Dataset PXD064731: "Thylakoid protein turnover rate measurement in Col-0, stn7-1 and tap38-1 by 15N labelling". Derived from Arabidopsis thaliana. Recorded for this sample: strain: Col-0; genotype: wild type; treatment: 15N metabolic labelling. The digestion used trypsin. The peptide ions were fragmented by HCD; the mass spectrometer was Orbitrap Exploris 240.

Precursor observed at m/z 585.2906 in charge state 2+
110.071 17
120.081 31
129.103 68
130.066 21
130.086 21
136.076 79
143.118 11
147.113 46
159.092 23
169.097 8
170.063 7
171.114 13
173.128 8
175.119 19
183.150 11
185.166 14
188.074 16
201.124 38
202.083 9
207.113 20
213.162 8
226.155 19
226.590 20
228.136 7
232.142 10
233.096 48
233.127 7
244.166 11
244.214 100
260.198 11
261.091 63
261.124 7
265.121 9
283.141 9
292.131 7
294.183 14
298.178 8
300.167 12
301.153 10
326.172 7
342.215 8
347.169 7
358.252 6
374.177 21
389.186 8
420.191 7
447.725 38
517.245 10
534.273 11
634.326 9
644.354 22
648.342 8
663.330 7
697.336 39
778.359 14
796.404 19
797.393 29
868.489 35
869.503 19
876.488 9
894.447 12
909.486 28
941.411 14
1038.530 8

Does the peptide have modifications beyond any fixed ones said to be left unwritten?
No reportable modification.

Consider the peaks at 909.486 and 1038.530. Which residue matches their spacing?
The spacing of 129.044 matches glutamate (E), whose residue mass is 129.043.

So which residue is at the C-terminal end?
The residue is lysine (K).

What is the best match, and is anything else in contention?
MELVYQQMK
How sure: near certain

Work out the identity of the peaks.
147.11 -> y1, 534.27 -> y4, 697.34 -> y5, 796.40 -> y6, 909.49 -> y7, 1038.53 -> y8, 261.09 -> b2, 374.18 -> b3, 129.10 -> y1-H2O, 130.09 -> y1-NH3, 389.19 -> y3-NH3, 517.25 -> y4-NH3, 233.10 -> a2, 420.19 -> int(YQQ), 136.08 -> imm. Y

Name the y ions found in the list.
y1, y4, y5, y6, y7 and y8.

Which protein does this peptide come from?
Pentatricopeptide repeat-containing protein At1g02150 (At1g02150, Q8LPS6), residues 258 to 266 (not unique: other genes encoding it, 2).

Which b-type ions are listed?
b2 and b3.